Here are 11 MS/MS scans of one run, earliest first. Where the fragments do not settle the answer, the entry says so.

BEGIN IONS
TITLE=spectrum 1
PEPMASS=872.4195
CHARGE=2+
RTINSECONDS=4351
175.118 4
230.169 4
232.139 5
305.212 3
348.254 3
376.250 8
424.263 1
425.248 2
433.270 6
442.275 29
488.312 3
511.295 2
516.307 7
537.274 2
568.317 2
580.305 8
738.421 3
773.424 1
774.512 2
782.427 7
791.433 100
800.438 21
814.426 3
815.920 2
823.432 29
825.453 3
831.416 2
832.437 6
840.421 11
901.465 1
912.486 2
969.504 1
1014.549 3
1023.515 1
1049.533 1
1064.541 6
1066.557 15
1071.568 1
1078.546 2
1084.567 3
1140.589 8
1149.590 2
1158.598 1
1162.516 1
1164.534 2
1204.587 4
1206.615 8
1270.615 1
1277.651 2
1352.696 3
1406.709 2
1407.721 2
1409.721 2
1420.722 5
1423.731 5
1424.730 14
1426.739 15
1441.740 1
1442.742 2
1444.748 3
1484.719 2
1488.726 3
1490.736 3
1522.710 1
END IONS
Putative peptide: (+304.21)-AGM(+15.99)PGSSGLGS(+79.97)PLGR (prob. 0.99)
Bonds covered: 7 of 14
Ions assigned: prec-98(2+) (823.432) | y4 (442.275) | y12-98 (1066.557) | prec-64(2+) (840.421) | b1 (376.250) | b3 (580.305) | b3-64 (516.307) | b2 (433.270) | y2 (232.139) | y1 (175.118) | b11-98 (1204.587) | a1 (348.254) | intact tag (305.212) | y8-98 (738.421) | y9-98 (825.453) | b9-64 (1014.549) | y12 (1164.534) | y5-98 (511.295) | y6-98 (568.317) | b9 (1078.546) | y4-17 (425.248) | y10-98 (912.486) | y14-98 (1270.615) | b8-64 (901.465) | y11-98 (969.504) | y4-18 (424.263) | b10-64 (1071.568)

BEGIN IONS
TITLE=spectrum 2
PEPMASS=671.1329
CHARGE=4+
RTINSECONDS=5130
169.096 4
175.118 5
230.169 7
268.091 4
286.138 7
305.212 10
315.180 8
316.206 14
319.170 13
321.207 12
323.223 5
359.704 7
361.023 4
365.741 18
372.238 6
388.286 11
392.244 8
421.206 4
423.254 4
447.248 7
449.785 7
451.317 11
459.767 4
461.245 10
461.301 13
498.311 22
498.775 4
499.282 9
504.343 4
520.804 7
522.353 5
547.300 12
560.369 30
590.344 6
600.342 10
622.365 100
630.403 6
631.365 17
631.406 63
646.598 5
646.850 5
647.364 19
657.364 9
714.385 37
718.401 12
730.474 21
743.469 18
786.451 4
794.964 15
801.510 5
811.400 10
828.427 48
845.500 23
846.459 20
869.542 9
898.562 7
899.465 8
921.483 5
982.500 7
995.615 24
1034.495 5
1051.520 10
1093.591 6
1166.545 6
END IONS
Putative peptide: (+304.21)-SPTGAQPAAAK(+304.21)PPPLS(+79.97)AK(+304.21) (prob. 0.95)
Bonds covered: 9 of 17
Ions assigned: y7-98 (995.615) | y7-98(2+) (498.311) | b6 (846.459) | b4 (647.364) | int(PAAAK(+304.21)) (743.469) | b11(2+) (794.964) | a2 (461.301) | b5 (718.401) | y7(2+) (547.300) | y1 (451.317) | intact tag (305.212) | y12-98(2+) (869.542) | b1 (392.244) | y6-98(2+) (449.785) | y6-98 (898.562) | y7 (1093.591) | b3 (590.344) | y2 (522.353) | y5-98 (801.510) | y2-18 (504.343) | y6(2+) (498.775) | b11-17(2+) (786.451)

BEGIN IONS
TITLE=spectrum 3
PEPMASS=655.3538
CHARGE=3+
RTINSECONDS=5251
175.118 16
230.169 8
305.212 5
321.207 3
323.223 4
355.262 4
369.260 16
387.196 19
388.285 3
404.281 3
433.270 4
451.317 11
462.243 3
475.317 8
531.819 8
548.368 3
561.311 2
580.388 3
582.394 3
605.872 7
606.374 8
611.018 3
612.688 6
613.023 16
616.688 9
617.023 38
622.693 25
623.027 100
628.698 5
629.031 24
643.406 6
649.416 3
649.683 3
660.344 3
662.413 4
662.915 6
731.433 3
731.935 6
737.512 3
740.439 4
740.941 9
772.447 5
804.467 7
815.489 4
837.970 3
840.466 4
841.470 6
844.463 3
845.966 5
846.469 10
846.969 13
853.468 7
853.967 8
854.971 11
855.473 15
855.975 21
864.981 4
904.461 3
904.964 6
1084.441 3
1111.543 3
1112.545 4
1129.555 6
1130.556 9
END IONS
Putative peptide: (+304.21)-K(+304.21)PTFQLSS(+79.97)PDR (prob. 0.85) / (+304.21)-K(+304.21)PTFQLS(+79.97)SPDR (prob. 0.15)
Same sequence; the site is what is uncertain.
Bonds covered: 5 of 10
Ions assigned, taking the likeliest candidate: prec-98(3+) (622.693) | y3 (387.196) | b1(2+) (369.260) | y1 (175.118) | b5(2+) M+1 (606.374) | b5(2+) (605.872) | b6(2+) M+1 (662.915) | y10-98 (1129.555) | intact tag (305.212) | b6(2+) (662.413) | b8-98(2+) (740.439) | b1 (737.512)

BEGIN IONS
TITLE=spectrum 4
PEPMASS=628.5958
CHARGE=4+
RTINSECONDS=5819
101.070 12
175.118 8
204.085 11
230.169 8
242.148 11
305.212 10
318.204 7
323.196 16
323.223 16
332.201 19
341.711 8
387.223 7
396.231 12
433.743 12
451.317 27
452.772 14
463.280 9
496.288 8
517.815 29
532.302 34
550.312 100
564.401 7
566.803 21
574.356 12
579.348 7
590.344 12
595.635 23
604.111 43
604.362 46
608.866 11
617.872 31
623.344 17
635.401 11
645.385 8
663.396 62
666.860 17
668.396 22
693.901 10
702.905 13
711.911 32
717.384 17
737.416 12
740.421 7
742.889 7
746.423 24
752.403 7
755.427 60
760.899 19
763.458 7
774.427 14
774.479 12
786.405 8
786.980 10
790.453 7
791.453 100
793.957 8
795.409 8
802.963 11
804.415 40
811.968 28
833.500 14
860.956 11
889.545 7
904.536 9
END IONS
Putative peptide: (+304.21)-TGSLQLSSTSIGTSS(+79.97)LK(+304.21)R (prob. 0.35) / (+304.21)-TGSLQLSSTSIGTS(+79.97)SLK(+304.21)R (prob. 0.35) / (+304.21)-TGSLQLSSTSIGT(+79.97)SSLK(+304.21)R (prob. 0.25)
Same sequence; the site is what is uncertain.
Ions assigned, taking the likeliest candidate: b5 (791.453) | b3 (550.312) | b4 (663.396) | y12-98(2+) (755.427) | y12(2+) (804.415) | b3-18 (532.302) | y11-98(2+) (711.911) | y9-98(2+) (617.872) | y7-98(2+) (517.815) | y13-98(2+) (811.968) | y10-98(2+) (668.396) | y7(2+) (566.803) | y11(2+) (760.899) | y8(2+) (623.344) | y10(2+) (717.384) | y9(2+) (666.860) | b5-17 (774.427) | y8-98(2+) (574.356) | imm. Q (101.070) | y13(2+) (860.956) | a4 (635.401) | int(LQ) (242.148) | intact tag (305.212) | b2 (463.280) | b6 (904.536) | b4-18 (645.385) | y12-18(2+) (795.409) | y1 (175.118) | a5 (763.458)

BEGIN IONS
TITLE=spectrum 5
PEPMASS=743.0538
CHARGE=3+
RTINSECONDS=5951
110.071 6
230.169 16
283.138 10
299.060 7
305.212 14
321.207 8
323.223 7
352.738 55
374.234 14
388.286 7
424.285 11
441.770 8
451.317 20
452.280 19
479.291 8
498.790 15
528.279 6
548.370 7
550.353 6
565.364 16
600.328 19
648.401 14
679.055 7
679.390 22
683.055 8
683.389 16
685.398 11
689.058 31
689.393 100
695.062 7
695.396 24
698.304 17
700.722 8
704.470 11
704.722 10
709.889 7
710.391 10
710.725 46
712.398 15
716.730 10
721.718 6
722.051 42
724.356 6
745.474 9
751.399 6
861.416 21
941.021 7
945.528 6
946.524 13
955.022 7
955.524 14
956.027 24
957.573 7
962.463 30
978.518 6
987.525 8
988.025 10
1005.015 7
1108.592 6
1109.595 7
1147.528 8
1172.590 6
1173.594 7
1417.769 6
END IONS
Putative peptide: (+304.21)-FLM(+15.99)PEAYPSS(+79.97)PRK(+304.21) (prob. 0.90) / (+304.21)-FLM(+15.99)PEAYPS(+79.97)SPRK(+304.21) (prob. 0.10)
Same sequence; the site is what is uncertain.
Bonds covered: 6 of 12
Ions assigned, taking the likeliest candidate: y3(2+) (352.738) | y1 (451.317) | b1 (452.280) | b2 (565.364) | b3 (712.398) | intact tag (305.212) | b3-64 (648.401) | a1 (424.285) | y3 (704.470) | prec-98(3+) (710.391) | y6-98(2+) (479.291) | y6-98 (957.573) | b7 M+1 (1173.594) | b7-64 M+1 (1109.595) | prec-64(3+) (721.718) | b6-64 (945.528) | y10-98 (1417.769) | b7-64 (1108.592) | b7 (1172.590) | y6(2+) (528.279)

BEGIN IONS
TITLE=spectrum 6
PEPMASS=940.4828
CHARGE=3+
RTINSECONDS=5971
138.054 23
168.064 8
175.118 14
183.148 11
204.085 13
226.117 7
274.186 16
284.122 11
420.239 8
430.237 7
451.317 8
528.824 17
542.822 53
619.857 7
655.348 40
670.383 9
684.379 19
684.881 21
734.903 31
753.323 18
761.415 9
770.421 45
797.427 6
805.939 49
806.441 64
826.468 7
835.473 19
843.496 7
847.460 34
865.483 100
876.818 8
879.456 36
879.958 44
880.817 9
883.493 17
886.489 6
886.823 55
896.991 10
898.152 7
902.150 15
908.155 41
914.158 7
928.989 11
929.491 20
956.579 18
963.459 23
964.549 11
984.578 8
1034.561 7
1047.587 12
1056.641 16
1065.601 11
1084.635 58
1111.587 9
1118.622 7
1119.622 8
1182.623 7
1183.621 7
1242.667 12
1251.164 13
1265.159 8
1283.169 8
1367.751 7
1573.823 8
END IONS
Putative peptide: (+304.21)-DRAPVLQPGETAAM(+15.99)VPLPQSS(+79.97)VR (prob. 0.70) / (+304.21)-DRAPVLQPGETAAM(+15.99)VPLPQS(+79.97)SVR (prob. 0.30)
Same sequence; the site is what is uncertain.
Ions assigned, taking the likeliest candidate: y8-98 (865.483) | b13(2+) M+1 (806.441) | b7 (1084.635) | b7(2+) (542.822) | b13(2+) (805.939) | b12(2+) (770.421) | b14(2+) M+1 (879.958) | y6-98 (655.348) | b14(2+) (879.456) | b11(2+) (734.903) | y8 (963.459) | b10(2+) M+1 (684.881) | b15(2+) M+1 (929.491) | b10(2+) (684.379) | y6 (753.323) | b6 (956.579) | y2 (274.186) | a7 (1056.641) | y1 (175.118) | y9-98 (964.549) | int(PGE) (284.122) | b15(2+) (928.989) | b12-18(2+) (761.415) | y10-98 (1111.587) | b1 (420.239) | b5 (843.496) | y11-98 M+1 (1183.621) | int(QP) (226.117) | b9(2+) (619.857) | b5-17 (826.468) | b10 (1367.751) | y11-98 (1182.623) | y4-98 (430.237) | b13-17(2+) (797.427)

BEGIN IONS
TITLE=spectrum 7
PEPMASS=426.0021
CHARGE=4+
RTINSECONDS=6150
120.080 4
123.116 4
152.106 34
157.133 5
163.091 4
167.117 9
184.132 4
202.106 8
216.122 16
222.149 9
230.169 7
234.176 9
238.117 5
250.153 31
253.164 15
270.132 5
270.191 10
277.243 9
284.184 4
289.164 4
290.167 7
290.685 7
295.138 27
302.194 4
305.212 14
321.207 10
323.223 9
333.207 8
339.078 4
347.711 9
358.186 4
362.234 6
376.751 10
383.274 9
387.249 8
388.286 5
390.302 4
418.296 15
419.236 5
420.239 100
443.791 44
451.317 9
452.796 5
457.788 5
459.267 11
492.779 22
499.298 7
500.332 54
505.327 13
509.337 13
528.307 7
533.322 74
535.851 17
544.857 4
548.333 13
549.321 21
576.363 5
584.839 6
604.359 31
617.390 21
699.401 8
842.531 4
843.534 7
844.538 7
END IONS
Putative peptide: (+304.21)-DLALLRPS(+79.97)K(+304.21) (prob. 0.98)
Bonds covered: 6 of 8
Ions assigned: b1 (420.239) | b2 (533.322) | y6-98(2+) (500.332) | y5-98(2+) (443.791) | b3 (604.359) | y5(2+) (492.779) | y6(2+) (549.321) | y3-98 (617.390) | y7-98(2+) (535.851) | intact tag (305.212) | a2 (505.327) | int(LR) (270.191) | int(LLR) (383.274) | y1 (451.317) | y4-98(2+) (387.249) | y7(2+) (584.839) | a3 (576.363) | y3(2+) (358.186)

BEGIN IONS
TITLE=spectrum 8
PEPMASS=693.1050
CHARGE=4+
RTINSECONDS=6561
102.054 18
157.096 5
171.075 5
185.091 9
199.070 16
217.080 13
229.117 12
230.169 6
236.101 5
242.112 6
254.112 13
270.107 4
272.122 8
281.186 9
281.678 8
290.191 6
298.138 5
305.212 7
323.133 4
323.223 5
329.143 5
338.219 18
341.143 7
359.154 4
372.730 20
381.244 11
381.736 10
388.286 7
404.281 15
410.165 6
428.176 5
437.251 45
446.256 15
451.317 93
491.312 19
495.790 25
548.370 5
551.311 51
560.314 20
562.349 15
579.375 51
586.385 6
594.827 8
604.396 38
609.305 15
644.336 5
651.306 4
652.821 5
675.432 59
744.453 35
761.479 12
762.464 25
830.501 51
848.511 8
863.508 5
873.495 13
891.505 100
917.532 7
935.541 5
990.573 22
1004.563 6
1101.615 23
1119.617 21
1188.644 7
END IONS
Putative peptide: (+304.21)-VSIASEVESTASSPSSSS(+79.97)LQK(+304.21) (prob. 0.95)
Bonds covered: 12 of 20
Ions assigned: b6 (891.505) | y1 (451.317) | b4 (675.432) | y2 (579.375) | b3 (604.396) | b5-18 (744.453) | b5 (762.464) | b8-18 (1101.615) | b7 (990.573) | b8 (1119.617) | y8-98(2+) (560.314) | b2 (491.312) | y3-17(2+) (338.219) | imm. E (102.054) | int(SE-18) (199.070) | y2-17 (562.349) | b1 (404.281) | y8(2+) (609.305) | b6-18 (873.495) | int(SSP-18) (254.112) | int(SE) (217.080) | int(EV) (229.117) | y4-98 (761.479) | y4-98(2+) (381.244) | int(SP) (185.091) | int(SSP) (272.122) | y5-98 (848.511) | y2-17(2+) (281.678) | intact tag (305.212) | b9-18 (1188.644) | b3-18 (586.385) | y2(2+) (290.191) | y9(2+) (652.821) | int(SP-28) (157.096) | a6 (863.508) | y6-98 (935.541) | int(SSPS) (359.154)

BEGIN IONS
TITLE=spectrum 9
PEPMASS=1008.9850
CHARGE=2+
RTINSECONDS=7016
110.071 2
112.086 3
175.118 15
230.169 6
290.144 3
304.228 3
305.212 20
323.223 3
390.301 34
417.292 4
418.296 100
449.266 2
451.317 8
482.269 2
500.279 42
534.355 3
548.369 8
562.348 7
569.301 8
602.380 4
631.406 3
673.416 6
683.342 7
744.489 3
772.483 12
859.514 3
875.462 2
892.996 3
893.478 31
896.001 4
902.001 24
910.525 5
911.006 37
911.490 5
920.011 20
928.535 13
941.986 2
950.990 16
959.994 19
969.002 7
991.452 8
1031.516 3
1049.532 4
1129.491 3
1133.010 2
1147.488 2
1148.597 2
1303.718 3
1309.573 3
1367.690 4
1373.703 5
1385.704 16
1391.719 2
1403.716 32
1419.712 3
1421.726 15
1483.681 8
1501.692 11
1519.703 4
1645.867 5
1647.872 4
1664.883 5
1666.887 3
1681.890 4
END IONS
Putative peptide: (+304.21)-IPSAVSS(+79.97)PLNS(+79.97)PLDR (prob. 0.98)
Bonds covered: 9 of 14
Ions assigned: b1 (418.296) | y4 (500.279) | a1 (390.301) | y8-98 (893.478) | intact tag (305.212) | prec-98(2+) (959.994) | y1 (175.118) | b7-98 (928.535) | b5 (772.483) | y14-98 (1501.692) | y8 (991.452) | y5-98 (569.301) | y6-98 (683.342) | b4 (673.416) | b3 (602.380) | a5 (744.489) | y2 (290.144) | b11-98 (1419.712) | imm. R-17 (112.086) | b6 (859.514) | y4-18 (482.269)

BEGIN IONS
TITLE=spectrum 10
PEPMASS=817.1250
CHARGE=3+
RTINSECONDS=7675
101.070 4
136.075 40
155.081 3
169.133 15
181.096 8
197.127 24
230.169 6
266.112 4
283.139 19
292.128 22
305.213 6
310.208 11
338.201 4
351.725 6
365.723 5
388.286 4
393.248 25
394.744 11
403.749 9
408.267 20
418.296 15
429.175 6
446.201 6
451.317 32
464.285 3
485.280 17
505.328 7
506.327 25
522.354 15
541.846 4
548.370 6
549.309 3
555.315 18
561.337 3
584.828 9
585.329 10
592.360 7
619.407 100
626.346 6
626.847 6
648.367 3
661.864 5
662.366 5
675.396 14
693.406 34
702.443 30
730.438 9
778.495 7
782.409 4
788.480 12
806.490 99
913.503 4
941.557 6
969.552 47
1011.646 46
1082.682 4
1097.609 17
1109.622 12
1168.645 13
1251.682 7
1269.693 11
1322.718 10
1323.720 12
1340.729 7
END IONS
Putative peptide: (+304.21)-ISSTLYQATAPVLT(+79.97)PAK(+304.21) (prob. 0.99)
Bonds covered: 14 of 16
Ions assigned: y3 (619.407) | b5 (806.490) | b6 (969.552) | y7-98 (1011.646) | imm. Y (136.075) | b4 (693.406) | y1 (451.317) | y4-98 (702.443) | y7-98(2+) (506.327) | int(PV) (197.127) | int(YQ) (292.128) | y5-98(2+) (408.267) | y7(2+) (555.315) | b7 (1097.609) | b1 (418.296) | y2 (522.354) | int(PV-28) (169.133) | b4-18 (675.396) | b8 (1168.645) | y7 (1109.622) | b10-18 M+1 (1323.720) | b5-18 (788.480) | y3(2+) (310.208) | b9 (1269.693) | b10-18 (1322.718) | b9-18 (1251.682) | b3 (592.360) | b10 (1340.729) | a5 (778.495) | b2 (505.328) | intact tag (305.213) | y4-98(2+) (351.725) | a6 (941.557) | imm. Q (101.070) | y8-98 (1082.682) | y4-18 (782.409) | y5 (913.503) | y8-98(2+) (541.846)

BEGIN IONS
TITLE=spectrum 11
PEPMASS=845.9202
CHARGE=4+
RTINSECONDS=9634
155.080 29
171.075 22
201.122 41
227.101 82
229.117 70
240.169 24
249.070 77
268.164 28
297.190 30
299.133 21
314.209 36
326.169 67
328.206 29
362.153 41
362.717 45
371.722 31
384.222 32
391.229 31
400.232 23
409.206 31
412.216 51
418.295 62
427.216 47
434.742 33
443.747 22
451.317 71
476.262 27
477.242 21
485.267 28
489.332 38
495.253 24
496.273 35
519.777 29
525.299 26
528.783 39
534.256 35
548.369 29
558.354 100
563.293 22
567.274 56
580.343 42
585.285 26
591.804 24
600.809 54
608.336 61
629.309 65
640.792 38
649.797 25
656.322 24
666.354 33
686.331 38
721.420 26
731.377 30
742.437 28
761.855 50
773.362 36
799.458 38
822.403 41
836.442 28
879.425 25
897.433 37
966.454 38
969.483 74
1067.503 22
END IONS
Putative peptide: (+304.21)-LAS(+79.97)PSGSTSSGLEVVAPEVTSAPVSGPGILDD (prob. 0.90)
Bonds covered: 9 of 31; Termini: one end was not made by the enzyme
Ions assigned: b3-98 (558.354) | y2 (249.070) | y10 (969.483) | int(PEV) (326.169) | y6 (629.309) | b1 (418.295) | int(PEVT) (427.216) | b5-18 (822.403) | y3 (362.153) | b7-18 (966.454) | b2 (489.332) | b6-98 (799.458) | y7 (686.331) | b6 (897.433) | y8 (773.362) | int(PGILD) (496.273) | b5-98 (742.437) | int(VAP) (268.164) | int(PEVTSA) (585.285) | b6-18 (879.425) | int(PVSGPG) (495.253) | b8-18 (1067.503) | int(SGPG) (299.133)

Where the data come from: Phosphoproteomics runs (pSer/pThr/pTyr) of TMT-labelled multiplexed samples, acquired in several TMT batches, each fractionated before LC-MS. The sample: fraction: 7. Protease used: trypsin. Fragmentation type: HCD.